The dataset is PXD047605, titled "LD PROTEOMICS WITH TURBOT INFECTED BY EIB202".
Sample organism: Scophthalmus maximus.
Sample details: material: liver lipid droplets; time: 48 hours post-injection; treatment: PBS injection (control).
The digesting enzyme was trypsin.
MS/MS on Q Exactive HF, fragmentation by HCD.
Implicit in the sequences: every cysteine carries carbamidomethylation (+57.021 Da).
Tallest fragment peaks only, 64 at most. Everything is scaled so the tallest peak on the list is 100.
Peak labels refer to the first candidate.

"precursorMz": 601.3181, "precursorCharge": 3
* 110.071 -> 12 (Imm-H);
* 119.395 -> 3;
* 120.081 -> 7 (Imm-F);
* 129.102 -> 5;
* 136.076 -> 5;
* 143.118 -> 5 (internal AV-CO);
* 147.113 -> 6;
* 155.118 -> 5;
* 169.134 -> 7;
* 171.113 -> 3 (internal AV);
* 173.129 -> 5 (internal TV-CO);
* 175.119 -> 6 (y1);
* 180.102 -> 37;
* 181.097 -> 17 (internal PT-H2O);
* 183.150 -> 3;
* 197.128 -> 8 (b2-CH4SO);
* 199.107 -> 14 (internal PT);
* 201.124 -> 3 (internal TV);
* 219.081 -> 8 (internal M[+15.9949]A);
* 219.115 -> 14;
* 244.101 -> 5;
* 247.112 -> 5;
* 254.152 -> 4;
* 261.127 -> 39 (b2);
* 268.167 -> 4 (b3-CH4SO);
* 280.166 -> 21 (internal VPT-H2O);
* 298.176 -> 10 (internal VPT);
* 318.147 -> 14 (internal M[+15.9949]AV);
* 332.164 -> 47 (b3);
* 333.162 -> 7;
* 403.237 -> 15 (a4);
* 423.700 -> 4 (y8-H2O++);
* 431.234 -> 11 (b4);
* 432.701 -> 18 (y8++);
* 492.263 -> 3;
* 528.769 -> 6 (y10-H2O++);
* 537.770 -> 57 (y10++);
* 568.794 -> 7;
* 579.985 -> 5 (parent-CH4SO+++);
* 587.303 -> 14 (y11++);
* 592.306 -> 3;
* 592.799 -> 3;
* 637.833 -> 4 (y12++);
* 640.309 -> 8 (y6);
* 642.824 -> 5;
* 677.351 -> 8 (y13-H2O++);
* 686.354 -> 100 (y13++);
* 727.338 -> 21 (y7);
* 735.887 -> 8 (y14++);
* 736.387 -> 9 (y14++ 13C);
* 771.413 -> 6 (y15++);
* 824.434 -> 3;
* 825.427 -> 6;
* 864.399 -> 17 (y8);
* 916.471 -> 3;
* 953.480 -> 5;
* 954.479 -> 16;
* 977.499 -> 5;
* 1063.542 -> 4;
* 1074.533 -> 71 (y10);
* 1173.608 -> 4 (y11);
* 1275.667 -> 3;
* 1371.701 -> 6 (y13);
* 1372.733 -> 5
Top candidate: IM[+15.9949]AVPTVPLHSSGFSSR (prob. 90%)
Elemental formula: C79H128N22O24S
Calculated mass: 1800.9193 Da
Precursor mass error: +7.3 ppm
Matched intensity: 78%
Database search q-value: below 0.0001
Neutral mass: 1800.932 Da
Order not fixed by the main ion series: I1-M2, P8-L9, S12-S16